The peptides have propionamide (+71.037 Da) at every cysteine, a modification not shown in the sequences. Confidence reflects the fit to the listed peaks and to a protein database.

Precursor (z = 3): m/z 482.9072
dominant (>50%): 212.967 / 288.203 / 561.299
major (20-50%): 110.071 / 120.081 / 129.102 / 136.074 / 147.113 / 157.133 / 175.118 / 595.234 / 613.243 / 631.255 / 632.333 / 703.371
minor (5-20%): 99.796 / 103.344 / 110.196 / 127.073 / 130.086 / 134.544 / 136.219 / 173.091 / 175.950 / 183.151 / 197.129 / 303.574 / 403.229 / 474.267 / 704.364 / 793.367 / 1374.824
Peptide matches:
1. EETAEALAAGTDIR [0.99]
Modified residues: none
Explained intensity: 44%
Bonds covered: 7 of 13
From protein: UDP-glucose ceramide glucosyltransferase-like 1 (UGGT1, A0AAA9TE87)
Neutral mass: 1445.700 Da
Matched peaks:
173.09  internal TA
175.12  y1
288.20  y2
403.23  y3
561.30  y5
613.24  b6-H2O
631.26  b6
632.33  y6
703.37  y7

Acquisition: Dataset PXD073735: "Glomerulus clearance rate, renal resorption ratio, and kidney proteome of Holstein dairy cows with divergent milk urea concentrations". The biological material was derived from Bos taurus. Experimental condition: strain: German Holstein; material: kidney cortex and medulla; medium: total mixed ration, 15% crude protein. Protease for the digest: trypsin. Instrument = Q Exactive HF.